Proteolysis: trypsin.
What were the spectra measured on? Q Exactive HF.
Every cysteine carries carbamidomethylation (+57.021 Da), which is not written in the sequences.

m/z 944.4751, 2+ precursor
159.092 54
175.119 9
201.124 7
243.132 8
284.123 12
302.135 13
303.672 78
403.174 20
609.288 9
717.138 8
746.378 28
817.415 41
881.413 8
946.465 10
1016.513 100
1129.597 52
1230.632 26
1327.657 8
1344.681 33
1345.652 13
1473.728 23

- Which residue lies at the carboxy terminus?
  The residue is arginine (R).

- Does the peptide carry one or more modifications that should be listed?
  Nope.

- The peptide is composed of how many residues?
  17 residues in total.

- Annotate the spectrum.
  1016.51 y(9), 1129.60 y(10), 817.42 y(7), 1344.68 y(12), 746.38 y(6), 1230.63 y(11), 1473.73 y(13), 302.14 b(3), 284.12 b(3)-H2O, 175.12 y(1), 1327.66 y(12)-NH3, 243.13 LE internal, 201.12 SL internal

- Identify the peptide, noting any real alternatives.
  VDSLENTLAQASQNLER
Match probability: 0.99

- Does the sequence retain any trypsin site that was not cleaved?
  None were missed.

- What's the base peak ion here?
  The ion y(9) gives the peak at m/z 1016.513; it corresponds to the last 9 residues (AQASQNLER), charge 1+.